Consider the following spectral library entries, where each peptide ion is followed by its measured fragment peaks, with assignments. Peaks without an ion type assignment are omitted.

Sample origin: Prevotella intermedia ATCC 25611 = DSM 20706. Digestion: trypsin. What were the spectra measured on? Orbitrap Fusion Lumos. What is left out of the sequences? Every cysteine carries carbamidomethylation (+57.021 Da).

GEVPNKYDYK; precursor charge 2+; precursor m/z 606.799
[927.457, 999] (y_7)
[187.071, 589] (b_2)
[310.177, 502] (y_2)
[464.233, 436] (y_7++)
[618.289, 329] (PNKYD internal)
[903.421, 187] (b_8)
[129.102, 187] (y_1-H2O)
[147.113, 160] (y_1)
[781.352, 146] (PNKYDY internal)
[830.404, 139] (y_6)
[340.198, 133] (PNK internal)
[513.767, 123] (y_8++)
[159.077, 112] (a_2)
[588.267, 94] (y_4)
[286.140, 83] (b_3)
[909.446, 80] (y_7-H2O)
[716.362, 77] (y_5)
[503.262, 75] (PNKY internal)
[598.280, 74] (p-NH3++)
[130.086, 72] (y_1-NH3)
[212.103, 71] (PN internal)
[910.438, 58] (y_7-NH3)
[1026.523, 58] (y_8)
[258.145, 54] (a_3)
[425.204, 51] (y_3)
[455.227, 48] (y_7-H2O++)
[136.076, 43] (immonium Y)
[292.166, 41] (y_2-H2O)
[455.722, 39] (y_7-NH3++)
[407.193, 27] (y_3-H2O)
Estimated probability: 0.99

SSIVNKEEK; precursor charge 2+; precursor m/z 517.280
[746.405, 999] (y_6)
[86.096, 734] (immonium L/I)
[647.336, 579] (y_5)
[270.145, 504] (b_3-H2O)
[859.489, 389] (y_7)
[430.248, 352] (y_7++)
[175.071, 265] (b_2)
[147.076, 218] (a_2)
[129.102, 207] (y_1-H2O)
[147.113, 197] (y_1)
[258.145, 195] (y_2-H2O)
[276.155, 192] (y_2)
[288.156, 192] (b_3)
[473.765, 147] (y_8++)
[373.706, 136] (y_6++)
[533.293, 133] (y_4)
[758.404, 126] (b_7)
[508.276, 125] (p-H2O++)
[387.188, 110] (y_3-H2O)
[887.448, 95] (b_8)
[405.197, 90] (y_3)
[630.311, 89] (y_5-NH3)
[729.385, 86] (y_6-NH3)
[501.230, 73] (NKEE internal)
[130.086, 66] (y_1-NH3)
[728.398, 54] (y_6-H2O)
[372.188, 52] (NKE internal)
[243.146, 52] (NK internal)
[471.256, 51] (VNKE internal)
Estimated probability: 0.99